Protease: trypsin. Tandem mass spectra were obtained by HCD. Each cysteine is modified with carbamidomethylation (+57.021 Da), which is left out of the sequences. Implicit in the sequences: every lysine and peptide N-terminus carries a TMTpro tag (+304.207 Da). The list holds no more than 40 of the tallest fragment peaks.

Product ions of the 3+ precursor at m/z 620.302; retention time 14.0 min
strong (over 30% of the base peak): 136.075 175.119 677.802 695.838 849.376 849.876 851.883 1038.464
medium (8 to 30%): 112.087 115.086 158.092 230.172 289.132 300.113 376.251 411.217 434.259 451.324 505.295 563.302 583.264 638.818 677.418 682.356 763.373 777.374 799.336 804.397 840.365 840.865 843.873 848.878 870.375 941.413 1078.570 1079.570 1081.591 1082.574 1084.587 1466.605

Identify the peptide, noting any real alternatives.
AECRPAASENYMR
Reliability: firm

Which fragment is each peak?
y1 at 175.12; y4 at 583.26; y6 at 799.34; y7 at 870.38; y8 at 941.41; y9 at 1038.46; y11 2+ at 677.80; b1 at 376.25; b2 at 505.30; b4 2+ at 411.22; b9 2+ at 638.82; b10 2+ at 695.84; b11 2+ at 777.37; y1-NH3 at 158.09; y2-NH3 at 289.13; y12-NH3 at 1466.61; b4-NH3 at 804.40; imm. R-NH3 at 112.09; imm. Y at 136.08

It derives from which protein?
General transcription factor IIF subunit 2 (GTF2F2, P13984), residues 114 to 126.